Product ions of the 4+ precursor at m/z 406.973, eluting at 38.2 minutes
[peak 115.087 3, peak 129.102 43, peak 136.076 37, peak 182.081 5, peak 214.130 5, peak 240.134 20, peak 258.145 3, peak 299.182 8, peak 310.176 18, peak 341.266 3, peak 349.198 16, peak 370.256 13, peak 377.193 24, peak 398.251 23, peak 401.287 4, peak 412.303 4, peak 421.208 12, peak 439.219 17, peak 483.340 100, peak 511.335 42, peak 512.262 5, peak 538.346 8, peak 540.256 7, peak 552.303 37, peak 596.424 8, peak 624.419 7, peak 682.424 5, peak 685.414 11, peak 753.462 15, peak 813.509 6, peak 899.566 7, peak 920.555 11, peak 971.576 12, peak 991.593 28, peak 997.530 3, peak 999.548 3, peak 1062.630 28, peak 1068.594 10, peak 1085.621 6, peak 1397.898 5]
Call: RGYYNGTKFHRII (99%)
PTMs: none
Calculated mass: 1623.8634 Da
Residues the ladder does not order: R1-G2, G6-T7, R11-I13
Fragment matches:
| m/z | ion |
|---|---|
| 401.287 | y3 |
| 538.346 | y4 |
| 685.414 | y5 |
| 813.509 | y6 |
| 971.576 | y8 |
| 1085.621 | y9 |
| 214.130 | b2 |
| 377.193 | b3 |
| 540.256 | b4 |
| 1068.594 | y9-NH3 |
| 349.198 | a3 |
| 512.262 | a4 |
| 136.076 | imm. Y |

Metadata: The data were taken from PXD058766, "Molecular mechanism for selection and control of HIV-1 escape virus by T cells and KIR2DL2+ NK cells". The study's record names Homo sapiens and Human immunodeficiency virus 1. Conditions of this sample: strain: CD4.221-C*12:02; material: B lymphoblastoid cells; treatment: HIV-1 NL4-3 PolV472A infection; genotype: virus Pol V472A mutant; time: 3 days post infection; extract: HLA class I peptides (W6/32 immunoprecipitation); fraction: even fraction pool. The samples were not digested with a protease. Spectra were acquired on Q Exactive HF.